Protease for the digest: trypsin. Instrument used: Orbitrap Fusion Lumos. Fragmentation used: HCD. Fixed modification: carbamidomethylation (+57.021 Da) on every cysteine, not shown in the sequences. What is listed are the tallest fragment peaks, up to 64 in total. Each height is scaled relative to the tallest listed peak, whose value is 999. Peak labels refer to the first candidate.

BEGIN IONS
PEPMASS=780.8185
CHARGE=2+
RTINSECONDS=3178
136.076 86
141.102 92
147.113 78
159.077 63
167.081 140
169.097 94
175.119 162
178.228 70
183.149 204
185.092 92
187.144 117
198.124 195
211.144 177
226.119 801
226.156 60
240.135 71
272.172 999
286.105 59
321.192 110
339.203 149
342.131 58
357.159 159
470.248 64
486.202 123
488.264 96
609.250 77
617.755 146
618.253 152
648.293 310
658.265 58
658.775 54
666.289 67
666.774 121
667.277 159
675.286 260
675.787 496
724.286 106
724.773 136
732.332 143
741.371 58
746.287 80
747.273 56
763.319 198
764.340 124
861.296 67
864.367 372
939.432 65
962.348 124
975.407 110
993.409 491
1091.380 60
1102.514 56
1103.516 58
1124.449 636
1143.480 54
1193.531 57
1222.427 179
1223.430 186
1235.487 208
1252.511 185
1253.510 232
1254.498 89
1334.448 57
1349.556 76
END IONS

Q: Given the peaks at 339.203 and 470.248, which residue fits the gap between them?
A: The two peaks differ by 131.045; this matches methionine (M), residue mass 131.040.

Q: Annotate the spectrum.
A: {"y1 +R": 175.119, "y2 +P": 272.172, "y6": 861.296, "y7 +T": 962.348, "y8 +E": 1091.380, "y9 +M": 1222.427, "b2 +LP": 211.144, "b3 +Q": 339.203, "b4 +M": 470.248, "y4-98": 488.264, "y5-98": 648.293, "y6-98": 763.319, "y7-98": 864.367, "y8-98": 993.409, "y9-98": 1124.449, "y10-98": 1252.511, "y11-98": 1349.556, "y11-98(2+)": 675.286, "b3-18": 321.192, "a2": 183.149, "int PQ-28": 198.124, "int PQ": 226.119, "int PQM": 357.159, "int PQME": 486.202, "y9 isotope": 1223.430, "y10-98 isotope": 1253.510}

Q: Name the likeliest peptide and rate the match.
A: LPQMETDCFS[Phospho]PR
Confidence in the match: almost certain, 99%

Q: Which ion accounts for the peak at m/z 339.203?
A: The peak at m/z 339.203 is assigned to b3, which represents the first 3 residues (LPQ), charge 1+.

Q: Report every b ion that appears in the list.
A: b2, b3 and b4.

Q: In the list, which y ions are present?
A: y1, y2, y6, y7, y8 and y9.